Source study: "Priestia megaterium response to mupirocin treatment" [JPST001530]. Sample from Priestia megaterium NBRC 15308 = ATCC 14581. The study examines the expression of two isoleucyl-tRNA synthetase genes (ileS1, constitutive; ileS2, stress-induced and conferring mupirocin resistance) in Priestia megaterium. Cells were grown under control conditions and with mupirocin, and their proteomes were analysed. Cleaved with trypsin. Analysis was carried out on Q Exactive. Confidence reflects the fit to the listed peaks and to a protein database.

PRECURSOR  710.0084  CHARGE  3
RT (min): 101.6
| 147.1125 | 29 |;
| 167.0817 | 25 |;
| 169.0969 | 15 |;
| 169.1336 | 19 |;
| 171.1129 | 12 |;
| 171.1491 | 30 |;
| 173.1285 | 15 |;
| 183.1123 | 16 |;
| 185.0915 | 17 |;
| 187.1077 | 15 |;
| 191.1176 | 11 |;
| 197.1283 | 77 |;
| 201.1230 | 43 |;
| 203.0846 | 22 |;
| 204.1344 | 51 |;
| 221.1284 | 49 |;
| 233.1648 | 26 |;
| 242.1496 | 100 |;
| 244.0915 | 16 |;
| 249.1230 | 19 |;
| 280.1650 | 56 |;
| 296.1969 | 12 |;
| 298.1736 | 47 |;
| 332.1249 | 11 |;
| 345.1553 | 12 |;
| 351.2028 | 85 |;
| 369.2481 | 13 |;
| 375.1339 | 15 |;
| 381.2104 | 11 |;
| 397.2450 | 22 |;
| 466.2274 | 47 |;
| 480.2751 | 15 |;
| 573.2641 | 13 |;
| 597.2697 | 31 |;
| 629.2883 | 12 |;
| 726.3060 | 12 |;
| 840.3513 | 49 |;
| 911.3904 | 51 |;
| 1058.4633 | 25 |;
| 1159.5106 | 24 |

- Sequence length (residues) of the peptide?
  It has 20 residues.

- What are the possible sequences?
  AAVVCEPSLVTFANEMDFGK, 0.99

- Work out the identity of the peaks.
  242.1496 b_3+; 351.2028 y_3+; 280.1650 int(PSL-H2O); 204.1344 y_2+; 911.3904 y_8+; 840.3513 y_7+; 221.1284 int(TF-CO); 298.1736 int(PSL); 466.2274 y_4+; 201.1230 int(SL); 597.2697 y_5+; 147.1125 y_1+; 167.0817 int(PS-H2O); 1058.4633 y_9+; 1159.5106 y_10+; 397.2450 int(PSLV); 203.0846 int(VC); 249.1230 int(TF); 185.0915 int(PS); 244.0915 int(NE); 183.1123 int(SL-H2O); 187.1077 y_2-NH3+; 173.1285 int(SL-CO); 375.1339 int(NEM); 573.2641 b_6+; 726.3060 y_6+; 171.1129 int(AV); 332.1249 int(VCE)

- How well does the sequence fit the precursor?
  +0.8 ppm, based on a calculated m/z of 710.0078.

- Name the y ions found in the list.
  y1, y2, y3, y4, y5, y6, y7, y8, y9 and y10.